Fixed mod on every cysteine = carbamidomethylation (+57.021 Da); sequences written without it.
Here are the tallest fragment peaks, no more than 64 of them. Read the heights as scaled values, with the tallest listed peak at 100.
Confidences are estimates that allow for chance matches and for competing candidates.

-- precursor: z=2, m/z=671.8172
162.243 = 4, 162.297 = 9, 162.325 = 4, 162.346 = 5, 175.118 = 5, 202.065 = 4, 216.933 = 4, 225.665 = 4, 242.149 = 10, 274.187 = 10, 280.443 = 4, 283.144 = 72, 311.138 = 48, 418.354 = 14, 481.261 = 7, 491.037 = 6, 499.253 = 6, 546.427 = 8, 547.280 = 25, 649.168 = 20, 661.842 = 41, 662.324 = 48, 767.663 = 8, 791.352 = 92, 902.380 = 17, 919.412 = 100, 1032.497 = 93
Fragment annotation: 919.412: y8+, 1032.497: y9+, 791.352: y7+, 283.144: a2+, 311.138: b2+, 547.280: y5+, 902.380: y8-NH3+, 274.187: y2+, 242.149: internal LQ, 175.118: y1+
Assignment: YFLQEDSGEVR - weak / YFIQEDSGEVR - weak
Precursor neutral mass: 1341.620 Da

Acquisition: This sample is of Carassius carassius origin. Conditions of this sample: material: brain; extract: phosphopeptides (TiO2 enrichment). Proteins were proteolysed with trypsin. Mass spectrometer used: Q Exactive.